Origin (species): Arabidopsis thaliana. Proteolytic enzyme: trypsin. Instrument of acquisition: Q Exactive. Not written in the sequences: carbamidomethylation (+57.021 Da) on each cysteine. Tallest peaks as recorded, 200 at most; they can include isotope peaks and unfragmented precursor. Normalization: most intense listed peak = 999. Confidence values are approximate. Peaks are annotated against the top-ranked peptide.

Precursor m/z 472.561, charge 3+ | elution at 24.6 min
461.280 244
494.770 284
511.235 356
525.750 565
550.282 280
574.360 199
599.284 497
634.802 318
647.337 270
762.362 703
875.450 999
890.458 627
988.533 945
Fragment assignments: y5 (647.337), y6 (762.362), y7 (890.458), y8(2+) (525.750), y9(2+) (599.284), y10(2+) (634.802)
Proposed peptide: FAFCKDEETLR [very high]
Modified residues: only the fixed ones | Formula: C62H94N16O20S | Share of listed intensity explained: 47% | Cleavages seen: 6 of 10 | Precursor neutral mass: 1414.661 Da